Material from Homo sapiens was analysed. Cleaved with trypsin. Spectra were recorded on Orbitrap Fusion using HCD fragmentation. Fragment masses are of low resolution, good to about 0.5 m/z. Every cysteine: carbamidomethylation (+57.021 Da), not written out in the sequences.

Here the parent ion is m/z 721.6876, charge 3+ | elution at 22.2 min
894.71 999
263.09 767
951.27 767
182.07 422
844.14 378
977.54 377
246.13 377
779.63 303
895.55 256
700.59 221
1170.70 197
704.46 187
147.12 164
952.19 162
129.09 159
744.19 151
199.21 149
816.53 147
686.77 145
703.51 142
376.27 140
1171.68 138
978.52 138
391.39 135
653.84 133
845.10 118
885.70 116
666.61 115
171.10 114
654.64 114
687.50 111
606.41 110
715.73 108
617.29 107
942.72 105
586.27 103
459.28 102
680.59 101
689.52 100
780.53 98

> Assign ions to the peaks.
y1 +K 147.12 | y2 +V 246.13 | y7 816.53 | y10 +PKE 1170.70 | y10^2 586.27 | y12^2 +QT 700.59 | y13^2 +S 744.19 | y14^2 +A 779.63 | y15^2 +E 844.14 | y16^2 +T 894.71 | y17^2 +I 951.27 | b2 +DM(ox) 263.09 | b3 +I 376.27 | b5 +TE 606.41 | y1-H2O 129.09 | y16-H2O^2 885.70 | b4-H2O 459.28 | parent-H2O^3 715.73 | y10 iso1 1171.68

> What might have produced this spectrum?
  DM(ox)ITEASQTPKEPTKEDVK - very strong

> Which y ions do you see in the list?
y1, y2, y7, y10, y12, y13, y14, y15, y16 and y17.

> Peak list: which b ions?
b2, b3 and b5.

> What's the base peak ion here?
That's y16^2 at m/z 894.71, in other words the last 16 residues (TEASQTPKEPTKEDVK), charge 2+.

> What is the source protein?
Large ribosomal subunit protein mL62 (MRPL58, Q14197), residues 156 to 174.